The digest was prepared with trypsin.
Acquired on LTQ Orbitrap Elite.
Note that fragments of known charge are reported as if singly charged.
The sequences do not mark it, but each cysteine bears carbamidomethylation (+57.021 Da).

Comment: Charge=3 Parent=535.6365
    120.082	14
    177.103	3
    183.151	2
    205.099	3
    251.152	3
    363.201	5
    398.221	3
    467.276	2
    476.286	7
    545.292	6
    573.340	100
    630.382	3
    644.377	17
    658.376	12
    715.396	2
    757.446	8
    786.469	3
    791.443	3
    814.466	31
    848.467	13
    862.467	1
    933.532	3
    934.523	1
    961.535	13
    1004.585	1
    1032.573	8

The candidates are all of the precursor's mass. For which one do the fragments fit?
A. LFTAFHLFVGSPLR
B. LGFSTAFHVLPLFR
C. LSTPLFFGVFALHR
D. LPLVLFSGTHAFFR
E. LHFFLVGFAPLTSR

LHFFLVGFAPLTSR (E).

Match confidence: secure
Identified fragments:
ion	m/z
y3	363.201
y4	476.286
y5	573.340
y6	644.377
y7	791.443
y8	848.467
b2	251.152
b3	398.221
b4	545.292
b5	658.376
b6	757.446
b7	814.466
b8	961.535
b9	1032.573
a5	630.382
a7	786.469
a9	1004.585
int GF-CO	177.103
int GF	205.099
imm(F)	120.082